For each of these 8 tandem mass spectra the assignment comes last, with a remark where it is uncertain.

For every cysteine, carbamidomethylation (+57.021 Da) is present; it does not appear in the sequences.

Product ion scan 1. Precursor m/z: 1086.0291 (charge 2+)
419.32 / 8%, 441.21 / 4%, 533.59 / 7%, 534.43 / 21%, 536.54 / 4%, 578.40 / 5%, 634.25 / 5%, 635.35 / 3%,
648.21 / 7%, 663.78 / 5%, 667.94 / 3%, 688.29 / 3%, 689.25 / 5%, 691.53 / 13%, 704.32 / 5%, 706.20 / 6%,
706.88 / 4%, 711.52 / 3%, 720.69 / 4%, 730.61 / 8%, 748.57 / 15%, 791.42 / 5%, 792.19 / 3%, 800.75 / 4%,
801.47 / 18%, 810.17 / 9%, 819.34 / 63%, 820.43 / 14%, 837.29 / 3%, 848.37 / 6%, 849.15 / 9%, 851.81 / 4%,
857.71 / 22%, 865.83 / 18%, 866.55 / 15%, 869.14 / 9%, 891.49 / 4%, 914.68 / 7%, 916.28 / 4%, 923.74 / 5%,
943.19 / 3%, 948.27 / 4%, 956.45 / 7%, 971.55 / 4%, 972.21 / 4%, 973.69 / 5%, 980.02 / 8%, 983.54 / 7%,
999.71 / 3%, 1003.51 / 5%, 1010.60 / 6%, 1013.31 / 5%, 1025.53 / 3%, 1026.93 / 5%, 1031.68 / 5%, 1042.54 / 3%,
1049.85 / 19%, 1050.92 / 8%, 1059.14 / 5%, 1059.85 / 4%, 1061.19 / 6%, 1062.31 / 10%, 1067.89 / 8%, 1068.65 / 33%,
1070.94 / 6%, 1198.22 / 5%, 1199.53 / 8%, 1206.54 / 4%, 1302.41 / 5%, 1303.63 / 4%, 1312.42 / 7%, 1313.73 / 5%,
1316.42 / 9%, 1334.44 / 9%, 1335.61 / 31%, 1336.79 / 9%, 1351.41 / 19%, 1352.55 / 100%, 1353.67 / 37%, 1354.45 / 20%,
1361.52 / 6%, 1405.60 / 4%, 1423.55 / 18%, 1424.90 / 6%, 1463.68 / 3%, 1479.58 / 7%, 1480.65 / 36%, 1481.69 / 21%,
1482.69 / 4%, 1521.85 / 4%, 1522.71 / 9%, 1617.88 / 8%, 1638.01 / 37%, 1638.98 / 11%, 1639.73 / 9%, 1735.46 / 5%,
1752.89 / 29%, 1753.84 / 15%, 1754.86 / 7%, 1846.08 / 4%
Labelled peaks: 419.32 = y4 | 534.43 = y5 +N[+0.9840] | 869.14 = y8 +GYD | 983.54 = y9 +N | 1352.55 = y13 | 1423.55 = y14 +A | 1480.65 = y15 +G | 1617.88 = y16 +H | 865.83 = y17++ +L | 980.02 = y19++ +ID | 441.21 = b4 | 691.53 = b6 +LH | 748.57 = b7 +G | 819.34 = b8 +A | 973.69 = b10 +PG | 1522.71 = b15 | 1638.01 = b16 +D | 1752.89 = b17 +N[+0.9840] | 1335.61 = y13-NH3 | 1405.60 = y14-H2O | 1463.68 = y15-NH3 | 536.54 = b5-H2O | 730.61 = b7-H2O | 801.47 = b8-H2O | 1042.54 = b11-H2O | 791.42 = a8 | 820.43 = b8 isotope | 1336.79 = y13-NH3 isotope | 1353.67 = y13 isotope | 1481.69 = y15 isotope | 1638.98 = b16 isotope | 1753.84 = b17 isotope
Possible identities: {"VIIDLHGAPGSQNGYDN[+0.9840]SGQK": "70%", "VIIDLHGAPGSQN[+0.9840]GYDNSGQK": "20%", "VIIDLHGAPGSQNGYDNSGQ[+0.9840]K": "5%"}
Same sequence; the site is what is uncertain.
Protein's organism: Serendipita vermifera

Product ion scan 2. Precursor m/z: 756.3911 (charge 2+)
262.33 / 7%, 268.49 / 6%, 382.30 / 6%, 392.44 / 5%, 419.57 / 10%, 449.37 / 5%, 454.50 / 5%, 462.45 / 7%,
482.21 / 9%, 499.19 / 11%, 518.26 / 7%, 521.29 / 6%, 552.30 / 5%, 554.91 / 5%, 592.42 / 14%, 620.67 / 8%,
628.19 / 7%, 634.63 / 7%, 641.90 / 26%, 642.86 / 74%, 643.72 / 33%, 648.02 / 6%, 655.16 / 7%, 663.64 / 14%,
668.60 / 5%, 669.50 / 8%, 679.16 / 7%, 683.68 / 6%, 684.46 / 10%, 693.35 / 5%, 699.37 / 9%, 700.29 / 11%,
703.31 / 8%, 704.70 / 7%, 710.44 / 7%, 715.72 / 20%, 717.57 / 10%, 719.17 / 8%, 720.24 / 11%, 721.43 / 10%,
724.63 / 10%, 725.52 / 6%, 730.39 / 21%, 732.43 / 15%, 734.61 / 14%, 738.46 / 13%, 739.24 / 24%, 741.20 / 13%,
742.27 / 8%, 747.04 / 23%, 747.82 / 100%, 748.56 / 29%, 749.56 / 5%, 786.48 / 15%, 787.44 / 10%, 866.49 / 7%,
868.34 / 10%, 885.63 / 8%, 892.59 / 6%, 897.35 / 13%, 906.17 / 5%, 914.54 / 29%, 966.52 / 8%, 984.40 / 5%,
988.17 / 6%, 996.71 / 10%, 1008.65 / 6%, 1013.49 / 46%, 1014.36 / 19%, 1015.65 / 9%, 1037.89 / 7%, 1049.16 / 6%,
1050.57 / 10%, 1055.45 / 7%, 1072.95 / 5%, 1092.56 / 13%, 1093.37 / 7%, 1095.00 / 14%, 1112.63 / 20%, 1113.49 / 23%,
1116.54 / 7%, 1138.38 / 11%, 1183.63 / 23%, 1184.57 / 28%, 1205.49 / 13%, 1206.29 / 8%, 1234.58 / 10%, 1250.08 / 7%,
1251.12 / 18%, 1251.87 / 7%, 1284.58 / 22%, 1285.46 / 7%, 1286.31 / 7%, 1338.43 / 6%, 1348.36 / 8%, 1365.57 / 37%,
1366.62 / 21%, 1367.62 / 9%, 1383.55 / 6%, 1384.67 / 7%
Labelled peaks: nothing assigned
Possible identities: not identified

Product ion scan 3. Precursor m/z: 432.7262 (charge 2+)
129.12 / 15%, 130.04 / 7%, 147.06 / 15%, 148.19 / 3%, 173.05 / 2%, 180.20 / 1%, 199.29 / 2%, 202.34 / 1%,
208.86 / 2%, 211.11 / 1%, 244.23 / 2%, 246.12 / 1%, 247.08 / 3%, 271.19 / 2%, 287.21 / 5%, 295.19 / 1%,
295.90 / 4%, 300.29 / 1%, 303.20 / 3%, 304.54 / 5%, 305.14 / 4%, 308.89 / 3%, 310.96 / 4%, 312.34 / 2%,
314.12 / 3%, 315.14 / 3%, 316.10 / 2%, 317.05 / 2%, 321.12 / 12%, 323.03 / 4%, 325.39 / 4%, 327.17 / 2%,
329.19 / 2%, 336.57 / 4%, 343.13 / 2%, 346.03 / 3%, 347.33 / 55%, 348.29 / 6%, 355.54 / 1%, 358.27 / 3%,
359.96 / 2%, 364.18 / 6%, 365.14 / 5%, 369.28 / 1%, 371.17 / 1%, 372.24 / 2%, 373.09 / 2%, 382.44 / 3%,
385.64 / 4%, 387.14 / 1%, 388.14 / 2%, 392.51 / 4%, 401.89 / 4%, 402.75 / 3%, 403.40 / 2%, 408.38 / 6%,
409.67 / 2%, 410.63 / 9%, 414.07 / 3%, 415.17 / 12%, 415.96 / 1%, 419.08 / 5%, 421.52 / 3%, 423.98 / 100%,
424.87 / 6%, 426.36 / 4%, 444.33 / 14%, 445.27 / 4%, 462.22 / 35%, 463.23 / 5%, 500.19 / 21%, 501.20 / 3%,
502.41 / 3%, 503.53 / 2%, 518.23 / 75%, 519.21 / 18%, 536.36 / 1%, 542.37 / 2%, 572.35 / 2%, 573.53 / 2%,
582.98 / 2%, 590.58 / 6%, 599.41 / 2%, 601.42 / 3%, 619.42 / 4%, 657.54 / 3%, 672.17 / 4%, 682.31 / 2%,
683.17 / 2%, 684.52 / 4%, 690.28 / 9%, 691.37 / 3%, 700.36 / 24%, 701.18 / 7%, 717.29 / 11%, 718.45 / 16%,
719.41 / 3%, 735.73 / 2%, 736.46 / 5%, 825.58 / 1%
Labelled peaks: 147.06 = y1 +K | 347.33 = y3 +TV | 736.46 = y6 +YPQ[+0.9840] | 518.23 = b4 | 619.42 = b5 +T | 718.45 = b6 +V | 129.12 = y1-H2O | 372.24 = b3-NH3 | 500.19 = b4-H2O | 700.36 = b6-H2O | 423.98 = parent-H2O++ | 519.21 = b4 isotope | 701.18 = b6-H2O isotope
Possible identities: {"QYPQ[+0.9840]TVK": "85%", "Q[+0.9840]YPQTVK": "5%"}
Same sequence; the site is what is uncertain.
PTMs: deamidation on Q4
Formula: C39H61N9O13
Calculated mass: 863.4389 Da
Precursor mass error: -1.2 ppm
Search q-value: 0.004
Protein's organism: Serendipita vermifera

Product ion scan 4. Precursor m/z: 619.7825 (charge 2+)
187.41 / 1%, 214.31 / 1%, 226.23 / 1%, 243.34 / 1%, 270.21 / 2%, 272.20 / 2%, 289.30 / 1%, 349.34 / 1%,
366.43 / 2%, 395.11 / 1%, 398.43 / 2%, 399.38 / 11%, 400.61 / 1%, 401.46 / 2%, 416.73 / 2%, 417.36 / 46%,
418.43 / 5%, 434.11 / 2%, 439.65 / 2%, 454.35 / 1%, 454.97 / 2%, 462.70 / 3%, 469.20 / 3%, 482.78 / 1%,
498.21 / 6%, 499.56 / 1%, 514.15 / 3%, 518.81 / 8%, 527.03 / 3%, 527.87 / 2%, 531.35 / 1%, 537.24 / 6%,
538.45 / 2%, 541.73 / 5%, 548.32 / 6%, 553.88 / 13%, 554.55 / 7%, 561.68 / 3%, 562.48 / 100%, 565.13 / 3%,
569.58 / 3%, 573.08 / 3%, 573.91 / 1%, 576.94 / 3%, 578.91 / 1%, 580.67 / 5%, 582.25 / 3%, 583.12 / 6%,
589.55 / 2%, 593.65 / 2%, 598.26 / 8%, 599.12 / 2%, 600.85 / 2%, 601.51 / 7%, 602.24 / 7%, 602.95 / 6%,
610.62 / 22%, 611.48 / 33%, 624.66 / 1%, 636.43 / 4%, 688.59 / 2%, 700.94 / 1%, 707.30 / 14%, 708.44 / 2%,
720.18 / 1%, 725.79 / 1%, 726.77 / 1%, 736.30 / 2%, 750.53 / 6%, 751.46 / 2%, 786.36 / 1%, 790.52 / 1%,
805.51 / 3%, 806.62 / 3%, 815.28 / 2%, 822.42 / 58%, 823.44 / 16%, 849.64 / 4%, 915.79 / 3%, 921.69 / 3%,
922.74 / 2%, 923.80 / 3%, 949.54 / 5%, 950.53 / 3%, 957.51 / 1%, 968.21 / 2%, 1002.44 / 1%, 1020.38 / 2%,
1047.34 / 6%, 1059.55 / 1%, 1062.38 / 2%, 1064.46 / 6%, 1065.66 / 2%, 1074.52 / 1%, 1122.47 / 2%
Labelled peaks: nothing assigned
Possible identities: no reliable match

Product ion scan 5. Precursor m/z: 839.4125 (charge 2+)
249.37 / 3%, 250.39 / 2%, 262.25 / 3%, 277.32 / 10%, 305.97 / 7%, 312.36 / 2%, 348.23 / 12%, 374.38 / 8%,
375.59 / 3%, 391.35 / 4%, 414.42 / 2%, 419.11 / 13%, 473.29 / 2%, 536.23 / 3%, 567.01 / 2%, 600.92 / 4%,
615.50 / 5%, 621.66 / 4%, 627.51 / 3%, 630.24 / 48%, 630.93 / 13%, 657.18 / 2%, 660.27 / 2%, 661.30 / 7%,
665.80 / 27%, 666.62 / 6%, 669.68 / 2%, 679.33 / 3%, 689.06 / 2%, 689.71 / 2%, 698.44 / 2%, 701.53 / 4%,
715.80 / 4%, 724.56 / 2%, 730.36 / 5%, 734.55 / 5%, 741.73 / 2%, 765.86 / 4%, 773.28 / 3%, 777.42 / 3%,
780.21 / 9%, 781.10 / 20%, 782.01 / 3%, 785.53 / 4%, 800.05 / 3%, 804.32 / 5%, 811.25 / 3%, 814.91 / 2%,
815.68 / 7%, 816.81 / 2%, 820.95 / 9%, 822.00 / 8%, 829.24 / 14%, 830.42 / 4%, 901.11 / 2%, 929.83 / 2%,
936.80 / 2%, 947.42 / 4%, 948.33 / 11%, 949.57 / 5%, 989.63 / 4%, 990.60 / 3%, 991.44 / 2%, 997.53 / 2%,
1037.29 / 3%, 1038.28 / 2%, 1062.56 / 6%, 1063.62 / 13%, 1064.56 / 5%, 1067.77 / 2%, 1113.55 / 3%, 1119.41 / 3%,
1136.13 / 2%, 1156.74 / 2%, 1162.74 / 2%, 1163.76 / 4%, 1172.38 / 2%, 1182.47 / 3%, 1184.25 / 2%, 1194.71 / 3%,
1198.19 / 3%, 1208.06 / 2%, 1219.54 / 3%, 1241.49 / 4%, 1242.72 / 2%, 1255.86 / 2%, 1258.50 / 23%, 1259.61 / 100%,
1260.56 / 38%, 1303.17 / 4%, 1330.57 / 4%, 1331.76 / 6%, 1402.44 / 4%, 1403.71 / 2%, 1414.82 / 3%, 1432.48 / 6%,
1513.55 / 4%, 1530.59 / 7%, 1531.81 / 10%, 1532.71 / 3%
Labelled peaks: 804.32 = y6 | 948.33 = y8 +GS | 1063.62 = y9 +D | 1259.61 = y11 +PV | 630.24 = y11++ | 1330.57 = y12 +A | 665.80 = y12++ | 277.32 = b2 +LY | 348.23 = b3 +A | 419.11 = b4 +A | 615.50 = b6 +PV | 730.36 = b7 +D | 989.63 = b10 +GSD | 1531.81 = b14 | 391.35 = a4 | 990.60 = b10 isotope | 1064.56 = y9 isotope | 1260.56 = y11 isotope | 1532.71 = b14 isotope
Possible identities: {"LYAAPVDGSDWQQ[+0.9840]VK": "50%", "LYAAPVDGSDWQ[+0.9840]QVK": "45%"}
Same sequence; the site is what is uncertain.
Protein's organism: Serendipita vermifera

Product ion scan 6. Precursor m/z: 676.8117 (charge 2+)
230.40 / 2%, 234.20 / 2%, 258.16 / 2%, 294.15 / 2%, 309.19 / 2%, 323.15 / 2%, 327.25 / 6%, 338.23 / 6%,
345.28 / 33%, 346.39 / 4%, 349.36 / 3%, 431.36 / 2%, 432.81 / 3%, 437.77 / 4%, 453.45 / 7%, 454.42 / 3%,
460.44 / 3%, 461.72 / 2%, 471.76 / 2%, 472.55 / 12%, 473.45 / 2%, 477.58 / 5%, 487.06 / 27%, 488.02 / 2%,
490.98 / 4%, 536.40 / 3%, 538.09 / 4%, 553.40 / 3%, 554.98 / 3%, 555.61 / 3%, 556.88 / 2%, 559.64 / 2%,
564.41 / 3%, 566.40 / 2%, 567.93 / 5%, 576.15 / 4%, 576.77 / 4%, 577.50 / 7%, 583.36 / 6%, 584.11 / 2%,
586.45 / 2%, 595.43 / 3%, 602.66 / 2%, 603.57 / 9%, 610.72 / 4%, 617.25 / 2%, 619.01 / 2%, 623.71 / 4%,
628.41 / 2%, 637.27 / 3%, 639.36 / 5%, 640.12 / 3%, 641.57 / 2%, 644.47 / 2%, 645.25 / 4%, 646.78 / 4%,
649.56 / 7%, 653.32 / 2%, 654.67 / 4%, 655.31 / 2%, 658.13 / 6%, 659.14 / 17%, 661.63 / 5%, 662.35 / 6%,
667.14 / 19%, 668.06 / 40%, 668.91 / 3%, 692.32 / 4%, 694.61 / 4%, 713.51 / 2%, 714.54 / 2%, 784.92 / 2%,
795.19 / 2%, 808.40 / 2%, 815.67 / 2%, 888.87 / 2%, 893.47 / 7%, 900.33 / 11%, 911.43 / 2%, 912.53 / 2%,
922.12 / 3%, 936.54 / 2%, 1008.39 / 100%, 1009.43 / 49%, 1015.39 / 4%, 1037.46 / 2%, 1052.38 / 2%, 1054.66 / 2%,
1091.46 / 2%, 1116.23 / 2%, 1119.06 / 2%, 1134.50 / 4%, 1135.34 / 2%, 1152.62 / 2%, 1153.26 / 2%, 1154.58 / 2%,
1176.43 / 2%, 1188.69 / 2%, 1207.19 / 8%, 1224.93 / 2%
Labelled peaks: nothing assigned
Possible identities: no confident match

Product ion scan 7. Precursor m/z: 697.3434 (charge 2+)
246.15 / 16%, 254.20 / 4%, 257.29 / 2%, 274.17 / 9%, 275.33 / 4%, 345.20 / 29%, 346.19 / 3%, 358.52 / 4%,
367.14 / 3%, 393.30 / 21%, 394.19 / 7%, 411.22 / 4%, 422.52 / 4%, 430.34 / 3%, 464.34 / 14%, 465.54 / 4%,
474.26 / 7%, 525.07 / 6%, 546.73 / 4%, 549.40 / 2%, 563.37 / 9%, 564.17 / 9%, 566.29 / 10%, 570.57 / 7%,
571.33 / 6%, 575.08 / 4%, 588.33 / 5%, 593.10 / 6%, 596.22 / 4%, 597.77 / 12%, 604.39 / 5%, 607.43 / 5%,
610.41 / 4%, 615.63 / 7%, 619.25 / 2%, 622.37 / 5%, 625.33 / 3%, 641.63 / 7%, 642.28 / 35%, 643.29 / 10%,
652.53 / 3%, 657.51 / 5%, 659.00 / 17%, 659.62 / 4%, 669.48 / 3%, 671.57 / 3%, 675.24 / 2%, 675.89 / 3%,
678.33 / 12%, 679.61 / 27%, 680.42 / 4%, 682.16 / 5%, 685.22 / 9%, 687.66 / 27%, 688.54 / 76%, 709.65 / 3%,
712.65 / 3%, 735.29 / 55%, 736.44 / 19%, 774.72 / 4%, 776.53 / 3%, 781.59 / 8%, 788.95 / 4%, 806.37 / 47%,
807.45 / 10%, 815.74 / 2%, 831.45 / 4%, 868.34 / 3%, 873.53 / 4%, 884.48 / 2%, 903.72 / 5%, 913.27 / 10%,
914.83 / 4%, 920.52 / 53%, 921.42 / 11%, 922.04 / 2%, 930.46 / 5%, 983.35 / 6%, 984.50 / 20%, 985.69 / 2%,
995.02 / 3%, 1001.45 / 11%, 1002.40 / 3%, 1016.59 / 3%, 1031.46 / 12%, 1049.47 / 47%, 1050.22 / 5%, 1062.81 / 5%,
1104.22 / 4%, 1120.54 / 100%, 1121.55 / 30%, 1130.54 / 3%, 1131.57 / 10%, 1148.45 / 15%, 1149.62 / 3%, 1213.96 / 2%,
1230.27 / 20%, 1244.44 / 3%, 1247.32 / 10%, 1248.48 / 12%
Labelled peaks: nothing assigned
Possible identities: unassigned

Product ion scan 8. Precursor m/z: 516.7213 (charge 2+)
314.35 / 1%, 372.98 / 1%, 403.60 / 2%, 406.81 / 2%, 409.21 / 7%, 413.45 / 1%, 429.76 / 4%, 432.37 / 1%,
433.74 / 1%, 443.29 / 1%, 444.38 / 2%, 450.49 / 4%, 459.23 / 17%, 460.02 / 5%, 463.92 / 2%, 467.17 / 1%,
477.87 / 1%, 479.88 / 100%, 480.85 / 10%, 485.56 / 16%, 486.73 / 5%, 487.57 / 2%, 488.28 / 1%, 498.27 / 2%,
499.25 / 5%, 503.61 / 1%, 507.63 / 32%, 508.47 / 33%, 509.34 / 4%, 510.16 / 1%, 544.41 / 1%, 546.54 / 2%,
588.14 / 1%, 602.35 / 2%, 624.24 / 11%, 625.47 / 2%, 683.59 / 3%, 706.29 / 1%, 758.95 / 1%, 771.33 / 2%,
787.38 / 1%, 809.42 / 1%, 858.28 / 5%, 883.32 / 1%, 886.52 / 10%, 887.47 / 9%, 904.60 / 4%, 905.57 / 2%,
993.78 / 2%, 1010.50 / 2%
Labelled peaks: 409.21 = y3 +YVK | 546.54 = y4 +D[+21.9819] | 683.59 = y5 +H | 624.24 = b5 | 886.52 = b7 +YV | 459.23 = y7++ or a4 | 507.63 = parent-H2O++
Possible identities: {"DSFHDYVK with a sodium ion in place of a proton (+21.982 Da) (unlocalised)": "90%"}
Protein's organism: Serendipita vermifera

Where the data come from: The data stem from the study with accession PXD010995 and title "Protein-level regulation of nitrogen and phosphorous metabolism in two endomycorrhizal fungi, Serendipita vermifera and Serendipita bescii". The sample under study is from Serendipita vermifera MAFF 305830. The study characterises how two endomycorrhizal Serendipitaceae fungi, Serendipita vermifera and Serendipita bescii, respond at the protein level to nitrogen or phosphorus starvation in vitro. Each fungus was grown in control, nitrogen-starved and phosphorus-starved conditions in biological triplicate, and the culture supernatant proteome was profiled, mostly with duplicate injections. The protein sample was treated with trypsin for digestion. Fragment tolerance: 0.5 m/z.